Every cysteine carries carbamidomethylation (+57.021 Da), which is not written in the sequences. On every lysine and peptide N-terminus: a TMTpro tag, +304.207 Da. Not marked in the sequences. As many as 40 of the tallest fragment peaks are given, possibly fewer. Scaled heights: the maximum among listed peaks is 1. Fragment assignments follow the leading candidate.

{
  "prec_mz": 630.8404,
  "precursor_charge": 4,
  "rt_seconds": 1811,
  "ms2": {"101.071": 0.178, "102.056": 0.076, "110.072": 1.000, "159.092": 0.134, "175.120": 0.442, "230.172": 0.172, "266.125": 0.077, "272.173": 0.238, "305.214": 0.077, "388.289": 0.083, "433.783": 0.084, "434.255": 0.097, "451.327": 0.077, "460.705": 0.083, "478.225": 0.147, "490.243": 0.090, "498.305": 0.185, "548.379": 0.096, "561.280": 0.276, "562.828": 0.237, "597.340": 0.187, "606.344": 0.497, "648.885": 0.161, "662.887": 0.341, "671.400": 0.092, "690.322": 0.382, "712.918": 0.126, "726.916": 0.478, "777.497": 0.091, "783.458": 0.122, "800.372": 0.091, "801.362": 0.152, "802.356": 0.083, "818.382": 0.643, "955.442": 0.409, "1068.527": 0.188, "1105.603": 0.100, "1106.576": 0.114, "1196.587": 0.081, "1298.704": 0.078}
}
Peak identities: 101.071 is immonium Q | 102.056 is immonium E | 110.072 is immonium H | 159.092 is immonium W | 175.120 is y1 | 266.125 is internal HQ | 305.214 is cleaved tag | 433.783 is b2++ | 434.255 is b1 | 478.225 is y7++ | 490.243 is y3 | 498.305 is b3++ | 561.280 is y4 | 562.828 is b4++ | 597.340 is b5-H2O++ | 606.344 is b5++ | 662.887 is b6++ | 690.322 is y5 | 726.916 is b7++ | 783.458 is b8++ | 800.372 is y6-H2O | 801.362 is y6-NH3 | 818.382 is y6 | 955.442 is y7 | 1068.527 is y8 | 1196.587 is y9
Top hit: EKEESLQLHQEAWER 99%
PTMs: only the fixed ones; Molecular formula: C98[13C]14H176N26[15N]4O35; Theoretical neutral mass: 2519.3265 Da; Precursor error: +2.4 ppm; Matched intensity: 81%; Bond coverage: 13 of 14; From protein: Regulator of nonsense transcripts 2 (Upf2, A2AT37); Residues: 122-136; Taxon: Mus musculus; Precursor neutral mass: 2519.332 Da

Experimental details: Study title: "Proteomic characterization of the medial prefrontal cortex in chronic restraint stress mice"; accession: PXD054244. The sample was prepared from Mus musculus. Conditions of this sample: material: medial prefrontal cortex. For digestion, trypsin was used. Acquisition was done on Orbitrap Fusion Lumos.